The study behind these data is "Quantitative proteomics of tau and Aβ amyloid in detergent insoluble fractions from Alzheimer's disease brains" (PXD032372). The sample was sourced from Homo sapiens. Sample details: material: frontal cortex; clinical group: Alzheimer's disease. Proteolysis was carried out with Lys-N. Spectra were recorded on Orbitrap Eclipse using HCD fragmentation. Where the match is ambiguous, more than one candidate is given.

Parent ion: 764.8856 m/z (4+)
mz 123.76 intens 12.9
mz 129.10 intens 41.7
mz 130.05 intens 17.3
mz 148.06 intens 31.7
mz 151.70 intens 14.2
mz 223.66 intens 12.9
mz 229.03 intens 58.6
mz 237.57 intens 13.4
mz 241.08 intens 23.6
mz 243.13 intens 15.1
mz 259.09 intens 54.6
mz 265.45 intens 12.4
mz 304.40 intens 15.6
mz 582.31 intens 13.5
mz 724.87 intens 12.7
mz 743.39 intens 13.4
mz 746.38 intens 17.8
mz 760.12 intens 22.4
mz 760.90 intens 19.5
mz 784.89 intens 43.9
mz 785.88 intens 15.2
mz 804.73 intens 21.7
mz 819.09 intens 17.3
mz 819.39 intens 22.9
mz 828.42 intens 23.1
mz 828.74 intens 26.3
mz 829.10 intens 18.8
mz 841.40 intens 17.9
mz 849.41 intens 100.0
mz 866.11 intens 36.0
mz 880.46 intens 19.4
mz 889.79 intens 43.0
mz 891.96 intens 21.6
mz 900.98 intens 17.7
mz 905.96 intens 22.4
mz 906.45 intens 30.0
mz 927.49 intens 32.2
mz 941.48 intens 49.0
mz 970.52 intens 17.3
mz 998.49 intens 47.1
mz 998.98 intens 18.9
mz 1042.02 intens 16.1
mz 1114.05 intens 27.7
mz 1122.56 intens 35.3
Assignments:
* 130.05 = y1-H2O
* 148.06 = y1
* 243.13 = internal-EL
* 259.09 = y2-H2O
* 784.89 = b13++
* 804.73 = b22+++
* 828.42 = b23+++
* 849.41 = b14++
* 866.11 = b24+++
* 889.79 = b25+++
* 905.96 = b15++
* 927.49 = b26+++
* 941.48 = b16++
* 998.49 = b17++
* 1042.02 = b18++
* 1114.05 = b20++
* 1122.56 = b9-H2O
First choice: KRQAQQERDELADEIANSSGKGALALEE (highly likely, 90%)
Formula: C125H210N40O49
Calculated mass: 3055.5170 Da
Explained intensity: 53%
Bonds covered: 13 of 27
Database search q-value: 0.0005
Protein's organism: Homo sapiens
Measured neutral mass: 3055.513 Da